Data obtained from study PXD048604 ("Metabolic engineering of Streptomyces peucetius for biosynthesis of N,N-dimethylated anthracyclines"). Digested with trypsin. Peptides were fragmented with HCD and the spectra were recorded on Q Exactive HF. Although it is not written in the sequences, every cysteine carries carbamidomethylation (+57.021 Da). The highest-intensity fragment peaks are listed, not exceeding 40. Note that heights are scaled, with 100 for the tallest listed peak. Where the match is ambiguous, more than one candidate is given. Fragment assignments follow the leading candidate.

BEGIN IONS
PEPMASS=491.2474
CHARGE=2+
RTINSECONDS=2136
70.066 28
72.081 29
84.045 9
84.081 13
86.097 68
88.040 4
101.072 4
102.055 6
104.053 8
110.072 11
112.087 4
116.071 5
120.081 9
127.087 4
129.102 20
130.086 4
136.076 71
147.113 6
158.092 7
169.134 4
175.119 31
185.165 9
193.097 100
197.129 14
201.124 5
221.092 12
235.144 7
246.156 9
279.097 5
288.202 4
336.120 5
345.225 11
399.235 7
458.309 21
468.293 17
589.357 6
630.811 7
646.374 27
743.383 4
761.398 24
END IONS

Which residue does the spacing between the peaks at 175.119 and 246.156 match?
The observed gap, 71.037, agrees with the residue mass of alanine (A), 71.037.

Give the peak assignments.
[(175.119, "y1 +R"), (246.156, "y2 +A"), (345.225, "y3 +V"), (458.309, "y4 +L"), (646.374, "y6 +GM"), (761.398, "y7 +D"), (221.092, "b2 +GY"), (336.120, "b3 +D"), (158.092, "y1-NH3"), (743.383, "y7-H2O"), (193.097, "a2"), (279.097, "YD internal"), (72.081, "Imm-V"), (86.097, "Imm-L/I"), (88.040, "Imm-D"), (104.053, "Imm-M"), (112.087, "Imm-R-NH3"), (136.076, "Imm-Y")]

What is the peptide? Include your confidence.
{"GYDGMLVAR": "very high, 99%"}

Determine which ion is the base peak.
The signal at m/z 193.097 is annotated a2: the first 2 residues (GY), charge 1+, minus CO.

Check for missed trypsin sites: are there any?
Missed sites: 0.

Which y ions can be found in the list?
y1, y2, y3, y4, y6 and y7.